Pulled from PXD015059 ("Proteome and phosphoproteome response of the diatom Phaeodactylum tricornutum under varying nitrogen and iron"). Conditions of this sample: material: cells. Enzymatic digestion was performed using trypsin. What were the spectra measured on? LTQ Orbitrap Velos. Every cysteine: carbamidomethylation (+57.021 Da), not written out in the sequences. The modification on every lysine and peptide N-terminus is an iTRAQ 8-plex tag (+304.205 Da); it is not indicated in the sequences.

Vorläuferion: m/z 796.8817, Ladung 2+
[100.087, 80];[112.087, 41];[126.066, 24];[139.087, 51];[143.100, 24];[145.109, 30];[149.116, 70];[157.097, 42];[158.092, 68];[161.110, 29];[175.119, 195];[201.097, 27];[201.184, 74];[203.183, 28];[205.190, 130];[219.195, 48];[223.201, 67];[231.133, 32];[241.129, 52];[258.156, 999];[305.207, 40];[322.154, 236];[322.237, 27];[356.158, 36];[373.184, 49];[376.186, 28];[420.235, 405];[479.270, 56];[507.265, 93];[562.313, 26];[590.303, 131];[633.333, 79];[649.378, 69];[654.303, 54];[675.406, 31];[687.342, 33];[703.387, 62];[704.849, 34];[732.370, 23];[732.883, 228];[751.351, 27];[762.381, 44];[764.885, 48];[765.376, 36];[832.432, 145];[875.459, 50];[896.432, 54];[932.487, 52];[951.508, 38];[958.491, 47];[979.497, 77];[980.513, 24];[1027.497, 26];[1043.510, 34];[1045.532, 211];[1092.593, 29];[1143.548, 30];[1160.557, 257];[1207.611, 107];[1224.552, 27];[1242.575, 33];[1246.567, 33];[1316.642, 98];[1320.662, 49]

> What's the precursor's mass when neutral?
Subtract 1.00728 from the m/z and multiply the result by 2: 1591.749 Da.

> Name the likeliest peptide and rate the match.
DSM(ox)IEFIDM(ox)R (secure, 99%)

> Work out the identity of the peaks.
m/z 175.119: y1
m/z 322.154: y2
m/z 420.235: b1
m/z 507.265: b2
m/z 654.303: b3
m/z 896.432: b5
m/z 1043.510: b6
m/z 158.092: y1-NH3
m/z 258.156: y2-CH4SO
m/z 373.184: y3-CH4SO
m/z 633.333: y5-CH4SO
m/z 762.381: y6-CH4SO
m/z 875.459: y7-CH4SO
m/z 703.387: b4-CH4SO
m/z 832.432: b5-CH4SO
m/z 979.497: b6-CH4SO
m/z 1092.593: b7-CH4SO
m/z 1207.611: b8-CH4SO
m/z 479.270: a2
m/z 764.885: precursor-CH4SO++
m/z 376.186: int(FID)
m/z 112.087: immonium R-NH3

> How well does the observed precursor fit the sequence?
theoretical_mz=796.8837; error=-2.5 ppm.

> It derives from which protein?
Pyridine nucleotide-disulfide oxidoreductase domain-containing protein 1 (PTTT1_LOCUS9729, A0A8J9TG59), residues 870 to 879.

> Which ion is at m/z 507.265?
The identity of the m/z 507.265 peak is b2: the first 2 residues (DS), charge 1+.